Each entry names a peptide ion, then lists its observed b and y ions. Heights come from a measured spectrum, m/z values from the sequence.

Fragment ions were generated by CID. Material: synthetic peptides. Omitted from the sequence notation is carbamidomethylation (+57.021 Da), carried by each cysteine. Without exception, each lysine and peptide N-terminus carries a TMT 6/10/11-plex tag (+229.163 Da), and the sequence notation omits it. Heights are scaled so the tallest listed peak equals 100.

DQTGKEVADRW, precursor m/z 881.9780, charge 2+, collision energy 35
345.197 22 b1
361.198 59 y2
473.256 8 b2
476.225 4 y3
494.795 2 b5^2+
547.262 6 y4
559.316 10 b6^2+
574.303 5 b3
595.330 6 y8^2+
608.851 14 b7^2+
631.325 3 b4
644.369 9 b8^2+
646.331 31 y5
701.883 100 b9^2+
709.883 100 y10^2+
775.373 8 y6
779.933 92 b10^2+
988.583 11 b5
1117.625 28 b6
1132.631 3 y7
1189.653 14 y8
1216.694 10 b7
1287.731 7 b8
1290.700 9 y9
1402.758 96 b9
1418.759 14 y10

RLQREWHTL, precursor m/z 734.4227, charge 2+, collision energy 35
370.208 18 y3
386.271 29 b1
392.261 21 b4^2+
456.782 29 b5^2+
499.355 9 b2
541.791 24 y8^2+
549.822 29 b6^2+
556.288 26 y4
618.352 100 b7^2+
627.414 68 b3
668.875 71 b8^2+
685.330 24 y5
783.515 85 b4
841.432 15 y6
912.558 24 b5
969.490 18 y7
1082.574 91 y8
1098.637 12 b6

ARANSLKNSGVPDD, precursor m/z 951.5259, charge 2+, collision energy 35
600.385 2 b7^2+
657.406 4 b8^2+
687.857 1 y11^2+
700.922 3 b9^2+
729.421 20 b5
778.967 40 b11^2+
827.494 2 b12^2+
842.505 1 b6
885.007 100 b13^2+
1556.927 2 b11

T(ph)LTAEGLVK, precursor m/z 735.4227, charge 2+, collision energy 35
376.276 58 y1
411.184 32 b1
473.792 2 y7^2+
475.344 35 y2
524.268 5 b2
588.428 12 y3
625.316 3 b3
645.450 91 y4
696.353 18 b4
774.492 39 y5
825.396 51 b5
845.529 53 y6
882.417 8 b6
946.577 68 y7
995.501 25 b7
1059.661 100 y8
1094.570 32 b8

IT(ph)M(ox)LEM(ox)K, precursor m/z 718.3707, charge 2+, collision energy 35
343.254 17 b1
376.276 17 y1
523.311 27 y2
524.268 46 b2
652.354 22 y3
671.304 36 b3
765.438 21 y4
784.388 25 b4
912.473 100 y5
913.430 57 b5
1060.466 9 b6
1093.487 7 y6

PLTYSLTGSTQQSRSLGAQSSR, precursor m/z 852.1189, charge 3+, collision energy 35
262.151 2 y2
349.183 4 y3
440.307 27 b2
477.242 6 y4
481.262 2 y9^2+
524.778 4 y10^2+
541.355 27 b3
548.279 6 y5
588.808 8 y11^2+
605.300 31 y6
652.837 2 y12^2+
703.361 8 y13^2+
704.418 23 b4
718.384 19 y7
746.877 12 y14^2+
775.388 17 y15^2+
791.450 31 b5
805.416 46 y8
825.911 35 y16^2+
875.470 21 b14^2+
882.453 25 y17^2+
904.534 27 b6
918.986 19 b15^2+
925.969 60 y18^2+
961.517 15 y9
975.528 25 b16^2+
1004.039 25 b17^2+
1005.582 27 b7
1007.501 83 y19^2+
1039.558 35 b18^2+
1048.549 10 y10
1058.025 100 y20^2+
1062.603 19 b8
1103.587 40 b19^2+
1114.567 42 y21^2+
1147.103 19 b20^2+
1149.635 10 b9
1176.608 19 y11
1190.619 67 b21^2+
1250.683 4 b10
1378.742 4 b11
1506.800 4 b12

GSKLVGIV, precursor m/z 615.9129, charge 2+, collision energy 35
231.170 1 y2
287.192 1 b1
374.224 1 b2
422.786 40 b4^2+
472.821 75 y7^2+
500.344 7 y5
500.831 100 b6^2+
557.373 66 b7^2+
731.482 3 b3
844.566 6 b4
857.602 2 y6
943.634 3 b5
944.634 3 y7
1000.656 4 b6

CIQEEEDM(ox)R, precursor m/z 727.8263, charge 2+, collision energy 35
322.154 34 y2
390.201 4 b1
437.181 3 y3
503.285 5 b2
566.224 5 y4
631.344 9 b3
760.386 10 b4
824.309 1 y6
889.429 11 b5
952.368 2 y7
1018.471 10 b6
1065.452 4 y8
1133.498 100 b7
1280.534 2 b8

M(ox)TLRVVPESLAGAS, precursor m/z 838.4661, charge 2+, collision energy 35
305.146 2 y4
377.206 2 b1
418.230 1 y5
478.253 1 b2
505.262 2 y6
586.339 14 b8^2+
591.337 1 b3
629.855 13 b9^2+
650.367 6 y13^2+
686.397 31 b10^2+
721.916 55 b11^2+
731.357 36 y8
747.438 4 b4
750.426 82 b12^2+
785.945 100 b13^2+
846.507 3 b5
929.494 3 y10
945.575 42 b6
1042.628 1 b7
1085.595 4 y11
1171.671 5 b8
1198.679 3 y12
1258.703 4 b9
1299.727 5 y13
1371.787 5 b10
1442.824 2 b11